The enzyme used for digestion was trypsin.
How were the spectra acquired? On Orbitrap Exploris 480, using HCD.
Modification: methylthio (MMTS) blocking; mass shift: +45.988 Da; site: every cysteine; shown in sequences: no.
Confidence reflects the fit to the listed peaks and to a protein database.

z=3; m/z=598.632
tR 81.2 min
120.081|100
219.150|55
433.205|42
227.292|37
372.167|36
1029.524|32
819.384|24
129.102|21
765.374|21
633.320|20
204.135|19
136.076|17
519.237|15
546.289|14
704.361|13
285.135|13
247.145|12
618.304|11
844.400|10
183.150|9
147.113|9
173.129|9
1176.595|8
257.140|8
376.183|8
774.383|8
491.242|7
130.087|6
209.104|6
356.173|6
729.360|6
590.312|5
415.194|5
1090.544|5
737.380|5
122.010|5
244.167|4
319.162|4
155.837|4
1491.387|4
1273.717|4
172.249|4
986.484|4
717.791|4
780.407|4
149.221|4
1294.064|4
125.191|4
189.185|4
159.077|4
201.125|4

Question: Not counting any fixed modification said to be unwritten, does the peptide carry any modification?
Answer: Yes (deamidation on N9).

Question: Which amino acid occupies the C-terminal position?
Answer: That is lysine (K).

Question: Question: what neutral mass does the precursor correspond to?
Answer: First m/z − 1.00728, then × 3: 1792.874 Da.

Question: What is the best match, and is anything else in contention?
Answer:
- FVYAHFPIN[Deamidated]ASIGGDGK [99%]

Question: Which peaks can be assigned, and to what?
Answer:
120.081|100 imm F
219.150|55 a2
433.205|42 y5
227.292|37 unassigned
372.167|36 internal-YAH
1029.524|32 y11
819.384|24 y9
129.102|21 y1-18
765.374|21 b6
633.320|20 y7
204.135|19 y2
136.076|17 imm Y
519.237|15 internal-YAHF
546.289|14 y6
704.361|13 y8
285.135|13 internal-HF
247.145|12 b2
618.304|11 b5
844.400|10 unassigned
183.150|9 unassigned
147.113|9 y1
173.129|9 internal-SI-28
1176.595|8 y12
257.140|8 internal-HF-28
376.183|8 y4
774.383|8 y15^2+
491.242|7 unassigned
130.087|6 y1-17
209.104|6 internal-AH
356.173|6 internal-AHF
729.360|6 b14-18^2+
590.312|5 a5
415.194|5 y5-18
1090.544|5 b9
737.380|5 a6
122.010|5 unassigned
244.167|4 unassigned
319.162|4 y3
155.837|4 unassigned
1491.387|4 unassigned
1273.717|4 unassigned
172.249|4 unassigned
986.484|4 unassigned
717.791|4 unassigned
780.407|4 unassigned
149.221|4 unassigned
1294.064|4 unassigned
125.191|4 unassigned
189.185|4 unassigned
159.077|4 internal-AS
201.125|4 internal-SI